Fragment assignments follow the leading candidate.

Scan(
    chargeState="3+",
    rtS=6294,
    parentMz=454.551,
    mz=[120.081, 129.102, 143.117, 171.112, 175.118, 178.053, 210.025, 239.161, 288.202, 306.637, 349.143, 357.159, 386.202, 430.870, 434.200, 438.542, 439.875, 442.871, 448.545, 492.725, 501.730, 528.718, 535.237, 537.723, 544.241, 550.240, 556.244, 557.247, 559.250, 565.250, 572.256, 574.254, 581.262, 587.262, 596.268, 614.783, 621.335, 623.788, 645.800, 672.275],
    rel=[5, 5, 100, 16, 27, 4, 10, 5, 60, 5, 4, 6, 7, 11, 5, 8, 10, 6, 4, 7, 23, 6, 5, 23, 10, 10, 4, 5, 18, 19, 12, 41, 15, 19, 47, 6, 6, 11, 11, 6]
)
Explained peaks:
Imm-F	120.081
a(2)	143.117
b(2)	171.112
y(1)	175.118
y(2)	288.202
y(12)+++	430.870
p-H2O+++	448.545
y(11)-H2O++	587.262
y(11)++	596.268
y(12)++	645.800
Possible peptides:
- AVGSISSTAFDIR, carrying a calcium ion in place of two protons (+37.947 Da) at an undetermined site	35%

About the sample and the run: The study covers Homo sapiens and Mus musculus. Protease for the digest: trypsin. Instrument used: Q Exactive.